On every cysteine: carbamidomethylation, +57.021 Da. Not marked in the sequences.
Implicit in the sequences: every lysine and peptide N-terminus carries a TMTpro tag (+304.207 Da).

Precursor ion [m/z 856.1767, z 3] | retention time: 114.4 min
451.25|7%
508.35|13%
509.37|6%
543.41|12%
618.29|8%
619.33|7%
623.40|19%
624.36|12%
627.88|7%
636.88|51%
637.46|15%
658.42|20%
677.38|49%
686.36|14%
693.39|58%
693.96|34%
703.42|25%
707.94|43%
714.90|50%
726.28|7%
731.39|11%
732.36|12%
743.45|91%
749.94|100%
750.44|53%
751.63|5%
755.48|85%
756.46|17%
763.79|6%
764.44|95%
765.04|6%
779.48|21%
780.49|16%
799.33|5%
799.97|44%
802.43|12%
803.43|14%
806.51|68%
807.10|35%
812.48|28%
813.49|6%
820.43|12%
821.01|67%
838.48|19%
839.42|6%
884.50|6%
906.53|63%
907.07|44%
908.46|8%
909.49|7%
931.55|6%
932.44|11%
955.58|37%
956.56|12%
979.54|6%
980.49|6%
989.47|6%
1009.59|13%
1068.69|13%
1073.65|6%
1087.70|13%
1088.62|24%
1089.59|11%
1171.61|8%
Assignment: AVAVELADQALLLVTPDVVAVR
Confidence in the match: 0.90
PTMs: only the fixed ones | Chemical formula: C110[13C]7H201N27[15N]2O34 | Intensity explained: 31% | Backbone bonds with an ion: 7 of 21 | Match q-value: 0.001 | Protein's organism: Streptomyces formicae | Termini: one end was not made by the enzyme | Residues whose order the peaks leave open: A1-D8, Q9-L11, V14-T15, V18-R22
Annotated peaks:
| m/z | ion |
|---|---|
| 543.41 | y5 |
| 658.42 | y6 |
| 693.39 | b11^2 |
| 749.94 | b12^2 |
| 755.48 | y7 |
| 806.51 | b13^2 |
| 838.48 | y8-H2O |
| 906.53 | b15^2 |
| 955.58 | y9 |
| 956.56 | y9 isotope |
| 1068.69 | y10 |
| 1073.65 | b8 |

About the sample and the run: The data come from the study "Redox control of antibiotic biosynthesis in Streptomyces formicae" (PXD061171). The sample material stems from Streptomyces formicae. Experimental condition: material: whole-cell biomass; medium: SFM agar; time: 5 days growth. Proteins were subjected to digestion with trypsin. Which instrument and fragmentation? Orbitrap Eclipse and CID. Fragment tolerance: 0.5 m/z.